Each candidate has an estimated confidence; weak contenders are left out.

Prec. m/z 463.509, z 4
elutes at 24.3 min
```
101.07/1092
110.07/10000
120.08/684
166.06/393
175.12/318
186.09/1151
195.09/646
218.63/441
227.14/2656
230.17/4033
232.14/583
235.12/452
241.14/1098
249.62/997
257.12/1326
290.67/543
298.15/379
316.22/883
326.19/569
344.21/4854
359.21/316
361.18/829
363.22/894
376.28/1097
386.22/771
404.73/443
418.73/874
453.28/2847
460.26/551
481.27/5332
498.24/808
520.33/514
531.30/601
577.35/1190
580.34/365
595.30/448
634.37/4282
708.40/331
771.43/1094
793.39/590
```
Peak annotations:
376.28 → y1
520.33 → y3
577.35 → y4
634.37 → y5
771.43 → y6
386.22 → y6^2
344.21 → b1
481.27 → b2
241.14 → b2^2
580.34 → b3
290.67 → b3^2
326.19 → b4^2
708.40 → b5
418.73 → b6^2
316.22 → a1
453.28 → a2
186.09 → int. GQ
195.09 → int. HG
257.12 → int. AGQ
101.07 → Imm-Q
110.07 → Imm-H
230.17 → intact tag
Ranking:
1. [+229.1629]-NHVAGQMLHGGGSK[+229.1629]	0.99
Molecular formula: C73[13C]8H133N23[15N]2O22S
Calculated mass: 1849.9987 Da
Intensity explained: 78%
Bond coverage: 11 of 13
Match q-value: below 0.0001
Source protein: Carnitine O-acetyltransferase (Crat, P47934)
Species: Mus musculus
Observed mass: 1850.007 Da

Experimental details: The sample derives from Mus musculus. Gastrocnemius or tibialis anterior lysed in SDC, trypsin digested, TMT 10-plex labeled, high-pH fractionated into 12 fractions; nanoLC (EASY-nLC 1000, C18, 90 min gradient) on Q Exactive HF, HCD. Sample conditions: material: skeletal muscle. Proteins were digested with trypsin. These spectra were measured on Q Exactive HF.